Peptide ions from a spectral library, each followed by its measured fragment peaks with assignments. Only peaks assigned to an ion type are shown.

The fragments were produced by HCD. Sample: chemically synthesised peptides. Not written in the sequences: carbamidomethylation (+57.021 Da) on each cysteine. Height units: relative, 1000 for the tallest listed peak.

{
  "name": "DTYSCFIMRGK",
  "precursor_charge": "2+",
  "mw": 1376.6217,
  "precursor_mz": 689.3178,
  "masses": [112.087, 120.081, 129.102, 130.086, 133.043, 136.076, 147.113, 189.087, 199.071, 204.134, 217.082, 220.075, 223.107, 233.091, 233.165, 237.123, 248.070, 251.103, 261.160, 265.118, 280.111, 288.149, 308.105, 343.208, 352.149, 360.235, 362.135, 380.145, 393.123, 395.138, 401.235, 411.136, 421.189, 447.722, 449.167, 456.234, 467.180, 473.262, 474.249, 491.276, 499.749, 508.225, 548.299, 581.282, 587.335, 604.360, 734.402, 751.428, 894.436, 911.459, 980.484, 981.468, 998.491, 1144.536, 1161.554],
  "heights": [10, 32, 48, 16, 55, 1000, 19, 216, 71, 41, 178, 11, 59, 14, 18, 75, 72, 57, 19, 20, 54, 22, 50, 50, 18, 109, 145, 37, 45, 76, 12, 21, 38, 14, 39, 65, 32, 11, 84, 218, 42, 26, 20, 32, 41, 257, 43, 358, 42, 330, 33, 72, 593, 23, 152],
  "ann": ["R-NH3 immonium", "F immonium", "y1-H2O", "y1-NH3", "C(cam) immonium", "Y immonium", "y1", "a2", "b2-H2O", "y2", "b2", "internal SC-CO", "internal YS-CO", "internal YS-H2O", "internal FI-CO", "internal TY-CO", "internal SC", "internal YS", "internal FI", "internal TY", "internal CF-CO", "internal MR", "internal CF", "y3-NH3", "a3", "y3", "b3-H2O", "b3", "internal YSC-H2O", "internal SCF", "internal IMR", "internal YSC", "internal CFI", "y7-NH3²⁺", "b4-H2O", "y7²⁺", "b4", "y4-H2O", "y4-NH3", "y4", "y8²⁺", "internal SCFI", "internal FIMR", "y9²⁺", "y5-NH3", "y5", "y6-NH3", "y6", "y7-NH3", "y7", "y8-H2O", "y8-NH3", "y8", "y9-NH3", "y9"]
}
Reliability: near certain, 99%